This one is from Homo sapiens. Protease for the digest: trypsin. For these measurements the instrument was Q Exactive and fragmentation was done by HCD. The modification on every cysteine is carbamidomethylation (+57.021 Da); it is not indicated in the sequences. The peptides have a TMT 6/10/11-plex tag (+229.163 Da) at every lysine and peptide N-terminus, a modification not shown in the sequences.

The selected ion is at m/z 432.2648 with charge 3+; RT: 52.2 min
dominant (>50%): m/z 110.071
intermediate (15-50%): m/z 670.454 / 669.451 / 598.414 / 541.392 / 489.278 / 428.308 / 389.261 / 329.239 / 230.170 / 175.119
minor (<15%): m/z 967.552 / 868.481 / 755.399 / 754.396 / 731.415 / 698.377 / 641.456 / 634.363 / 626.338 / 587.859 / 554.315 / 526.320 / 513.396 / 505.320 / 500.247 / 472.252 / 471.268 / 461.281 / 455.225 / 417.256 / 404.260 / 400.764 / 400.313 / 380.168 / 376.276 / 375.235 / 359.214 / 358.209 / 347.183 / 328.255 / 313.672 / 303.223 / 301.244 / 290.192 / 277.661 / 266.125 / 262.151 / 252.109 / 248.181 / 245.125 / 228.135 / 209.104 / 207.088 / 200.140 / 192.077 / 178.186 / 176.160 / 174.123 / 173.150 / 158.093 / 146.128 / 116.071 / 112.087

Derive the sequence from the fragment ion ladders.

The uncharged mass of the precursor at m/z 432.2648 (3+) is 1293.773 Da.

y ladder from the C-terminus, baseline water + proton = 19.018:
y1 175.119: +156.101 = R
y2 262.151: +87.032 = S
y3 375.235: +113.084 = L/I
y4 489.278: +114.043 = N
y5 626.338: +137.060 = H
y? 754.396: +128.058 = a gap that may be Q, or A + G (this step gives no order)
From the final y ion to the full peptide (MH+): 540.38 = a gap (residues unknown)

b series, N-terminal residue first, counted from a proton (1.007):
b1 329.239: +328.232 = V with the terminal +229.16
b2 428.308: +99.069 = V
b3 541.392: +113.084 = L/I
b4 598.414: +57.022 = G
b5 669.451: +71.037 = A

The spectrum is assigned to VVLGAHNLSR, calculated mass 1293.772 Da. These steps cannot tell L from I.

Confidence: 99%
Assignments: 175.119 is y1; 262.151 is y2; 375.235 is y3; 489.278 is y4; 626.338 is y5; 313.672 is y5++; 754.396 is y7; 329.239 is b1; 428.308 is b2; 541.392 is b3; 598.414 is b4; 669.451 is b5; 158.093 is y1-NH3; 245.125 is y2-NH3; 358.209 is y3-NH3; 471.268 is y4-H2O; 472.252 is y4-NH3; 301.244 is a1; 400.313 is a2; 513.396 is a3; 641.456 is a5; 200.140 is NL-CO internal; 209.104 is AH internal; 228.135 is NL internal; 252.109 is HN internal; 266.125 is GAH internal; 380.168 is GAHN internal; 110.071 is H immonium; 112.087 is R-NH3 immonium; 230.170 is whole tag